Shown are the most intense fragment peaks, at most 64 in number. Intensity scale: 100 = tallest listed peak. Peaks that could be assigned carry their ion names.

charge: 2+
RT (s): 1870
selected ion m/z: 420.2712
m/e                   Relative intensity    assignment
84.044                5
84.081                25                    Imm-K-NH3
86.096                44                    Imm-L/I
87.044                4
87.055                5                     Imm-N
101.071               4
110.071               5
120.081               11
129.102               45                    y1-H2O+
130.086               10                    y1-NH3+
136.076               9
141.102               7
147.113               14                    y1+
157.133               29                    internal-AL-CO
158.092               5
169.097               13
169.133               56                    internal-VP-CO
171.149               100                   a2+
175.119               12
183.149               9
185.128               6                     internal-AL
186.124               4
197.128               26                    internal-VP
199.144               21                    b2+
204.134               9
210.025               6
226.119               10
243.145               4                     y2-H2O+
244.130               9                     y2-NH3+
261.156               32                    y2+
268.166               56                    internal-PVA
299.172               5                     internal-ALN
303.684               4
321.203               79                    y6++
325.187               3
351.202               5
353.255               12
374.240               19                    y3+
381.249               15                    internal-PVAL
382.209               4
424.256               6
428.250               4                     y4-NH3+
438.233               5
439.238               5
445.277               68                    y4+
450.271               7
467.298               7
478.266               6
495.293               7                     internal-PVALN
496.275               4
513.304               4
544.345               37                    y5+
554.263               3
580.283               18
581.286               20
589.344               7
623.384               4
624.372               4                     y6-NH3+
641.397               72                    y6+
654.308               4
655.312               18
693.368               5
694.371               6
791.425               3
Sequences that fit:
#1 VVPVALNK (0.99)
Mods: none; Matched intensity: 74%; Cleavages seen: 6 of 7; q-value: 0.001; Organism: Pisum sativum; Neutral mass: 838.528 Da

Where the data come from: The sample comes from Lathyrus oleraceus. Enzyme used for proteolysis: trypsin. Acquired on Orbitrap Eclipse.